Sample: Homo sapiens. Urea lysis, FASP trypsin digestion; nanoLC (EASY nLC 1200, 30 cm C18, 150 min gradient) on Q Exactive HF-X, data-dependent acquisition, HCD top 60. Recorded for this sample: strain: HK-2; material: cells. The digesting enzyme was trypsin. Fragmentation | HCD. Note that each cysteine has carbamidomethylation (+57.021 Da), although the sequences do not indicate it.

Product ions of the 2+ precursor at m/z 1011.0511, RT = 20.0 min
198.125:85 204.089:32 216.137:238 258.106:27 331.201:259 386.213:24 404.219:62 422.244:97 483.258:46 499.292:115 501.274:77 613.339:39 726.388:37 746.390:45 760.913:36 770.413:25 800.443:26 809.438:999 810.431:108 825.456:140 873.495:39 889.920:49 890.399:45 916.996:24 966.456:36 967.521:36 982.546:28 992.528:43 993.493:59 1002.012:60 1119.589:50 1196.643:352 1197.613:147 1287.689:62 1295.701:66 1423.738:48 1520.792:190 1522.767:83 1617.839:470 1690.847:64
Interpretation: TSSKPPGAVPSNALTNPAPSK (confident, 99%)
Modified residues: none
Monoisotopic mass: 2020.0589 Da
Mass error: +14.2 ppm
Protein match: Mitochondrial antiviral-signaling protein (MAVS, Q7Z434)
Species: Homo sapiens
Observed mass: 2020.088 Da
Cleavage: one end was not made by the enzyme
Residues the ladder does not order: T1-S2, G7-A8, P10-T15, P19-K21
Assignments:
216.14 y2-H2O
258.11 b3-H2O
331.20 y3
386.21 b4-H2O
404.22 b4
422.24 internal-PPGAV
483.26 b5-H2O
499.29 y5
501.27 b5
613.34 y6
726.39 b8
760.91 y16++
800.44 y17-H2O++
809.44 y17++
810.43 b17++
825.46 b9
873.50 y18++
917.00 y19++
992.53 b11-NH3
1196.64 y12
1295.70 y13
1423.74 y15
1520.79 y16
1522.77 b16
1617.84 y17
1690.85 b18